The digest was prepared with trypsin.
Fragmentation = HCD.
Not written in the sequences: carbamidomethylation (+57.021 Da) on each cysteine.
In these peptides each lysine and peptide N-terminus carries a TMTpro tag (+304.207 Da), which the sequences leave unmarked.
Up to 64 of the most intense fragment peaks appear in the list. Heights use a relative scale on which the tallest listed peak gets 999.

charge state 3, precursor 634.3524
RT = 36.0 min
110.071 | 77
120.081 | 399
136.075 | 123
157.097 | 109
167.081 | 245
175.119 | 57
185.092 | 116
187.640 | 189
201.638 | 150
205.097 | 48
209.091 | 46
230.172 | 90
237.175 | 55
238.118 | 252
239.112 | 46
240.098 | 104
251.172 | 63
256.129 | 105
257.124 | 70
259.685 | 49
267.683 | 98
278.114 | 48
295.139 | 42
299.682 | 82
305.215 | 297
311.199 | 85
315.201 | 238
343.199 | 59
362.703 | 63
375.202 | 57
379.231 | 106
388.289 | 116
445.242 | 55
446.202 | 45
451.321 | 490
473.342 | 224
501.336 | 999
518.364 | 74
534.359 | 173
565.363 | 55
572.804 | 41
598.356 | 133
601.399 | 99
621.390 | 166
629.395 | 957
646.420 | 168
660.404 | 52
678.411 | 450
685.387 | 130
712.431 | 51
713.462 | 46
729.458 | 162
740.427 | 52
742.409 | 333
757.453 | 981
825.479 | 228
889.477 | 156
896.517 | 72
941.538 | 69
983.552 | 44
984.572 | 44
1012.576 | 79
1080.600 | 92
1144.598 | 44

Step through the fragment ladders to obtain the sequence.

The precursor, m/z 634.3524 with charge state 3+, has neutral mass 1900.035 Da.

Start at 19.018 (water plus a proton) and follow the y series from the C-terminus:
y1 451.321: +432.303 = K(+304.21)
y2 598.356: +147.035 = M(+15.99)
y3 685.387: +87.031 = S
y4 742.409: +57.022 = G
y5 889.477: +147.068 = F
y? 1144.598: +255.121 = residues left unassigned
Subtracting the last y ion from MH+: 756.44 = residues left unassigned

Reading the b ions from the N-terminus, with a proton (1.007) as the start:
b2 501.336: +500.329 = a gap that could be P + V, after taking off the terminal +304.21
b3 629.395: +128.059 = Q
b4 757.453: +128.058 = Q
b6 941.538: +184.085 = a gap that could be P + S
b7 1012.576: +71.038 = A

Putting the steps together: <gap 500.329>QQ<gap 184.085>AFGSM(ox)K. This is not a full sequence.

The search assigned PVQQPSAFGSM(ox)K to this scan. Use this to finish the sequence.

(tmtpro)-PV accounts for the 500.329 gap (calc. 500.328).
PS accounts for the 184.085 gap (calc. 184.085).
The whole peptide comes to 1900.037 Da, against 1900.035 measured.

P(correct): 0.99
Ions assigned: 120.081 = imm(F), 157.097 = int(PS-CO), 167.081 = int(PS-H2O), 185.092 = int(PS), 205.097 = int(FG), 238.118 = int(PSA-H2O), 256.129 = int(PSA), 257.124 = int(QQ), 267.683 = y2-CH4SO^2+, 299.682 = y2^2+, 305.215 = whole tag, 311.199 = y3-CH4SO^2+, 343.199 = y3^2+, 362.703 = y4-H2O^2+, 445.242 = y5^2+, 451.321 = y1, 473.342 = a2, 501.336 = b2, 534.359 = y2-CH4SO, 572.804 = y8^2+, 598.356 = y2, 601.399 = a3, 621.390 = y3-CH4SO, 629.395 = b3, 678.411 = y4-CH4SO, 685.387 = y3, 729.458 = a4, 740.427 = b4-NH3, 742.409 = y4, 757.453 = b4, 825.479 = y5-CH4SO, 889.477 = y5, 896.517 = y6-CH4SO, 941.538 = b6, 983.552 = y7-CH4SO, 1012.576 = b7, 1080.600 = y8-CH4SO, 1144.598 = y8